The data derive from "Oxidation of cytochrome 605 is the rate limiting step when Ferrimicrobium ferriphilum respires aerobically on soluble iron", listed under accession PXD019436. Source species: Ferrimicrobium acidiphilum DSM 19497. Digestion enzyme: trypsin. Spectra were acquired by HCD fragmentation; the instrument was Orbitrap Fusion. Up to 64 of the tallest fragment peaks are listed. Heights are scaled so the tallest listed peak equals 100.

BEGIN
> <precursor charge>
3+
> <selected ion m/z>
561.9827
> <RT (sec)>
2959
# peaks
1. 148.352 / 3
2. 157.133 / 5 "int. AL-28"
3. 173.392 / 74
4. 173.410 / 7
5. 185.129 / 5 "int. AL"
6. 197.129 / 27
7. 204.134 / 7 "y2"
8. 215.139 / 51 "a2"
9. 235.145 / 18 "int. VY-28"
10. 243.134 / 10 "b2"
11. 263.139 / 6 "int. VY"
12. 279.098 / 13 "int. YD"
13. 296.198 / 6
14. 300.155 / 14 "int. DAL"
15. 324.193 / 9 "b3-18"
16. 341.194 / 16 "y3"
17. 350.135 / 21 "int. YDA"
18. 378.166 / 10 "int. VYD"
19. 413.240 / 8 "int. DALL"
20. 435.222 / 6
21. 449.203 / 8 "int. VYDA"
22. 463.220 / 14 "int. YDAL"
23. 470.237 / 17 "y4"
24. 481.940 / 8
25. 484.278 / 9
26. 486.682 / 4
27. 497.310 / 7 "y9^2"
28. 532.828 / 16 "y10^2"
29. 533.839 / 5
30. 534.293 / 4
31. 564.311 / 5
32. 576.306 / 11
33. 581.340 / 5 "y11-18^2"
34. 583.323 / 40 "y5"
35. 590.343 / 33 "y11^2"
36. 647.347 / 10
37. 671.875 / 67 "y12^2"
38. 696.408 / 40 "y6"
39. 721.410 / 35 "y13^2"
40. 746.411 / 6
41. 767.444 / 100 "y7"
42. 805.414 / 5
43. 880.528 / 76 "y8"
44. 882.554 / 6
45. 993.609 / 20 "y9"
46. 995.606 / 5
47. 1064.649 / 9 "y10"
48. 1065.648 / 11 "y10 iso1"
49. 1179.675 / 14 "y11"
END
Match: EIVYDALLAILQ[+0.9840]HGK, near certain, 99%
Modifications: deamidation on Q12
Chemical formula: C78H126N18O23
Calculated mass: 1682.9243 Da
Precursor error: +1.2 ppm
Cleavages seen: 12 of 14
Source protein: Galactose-1-phosphate uridylyltransferase (FEAC_00740, A0A0D8FYY5)
Position in protein: 125-139
Organism: Ferrimicrobium acidiphilum
Measured neutral mass: 1682.926 Da
Order not shown by the fragments: E1-I2, G14-K15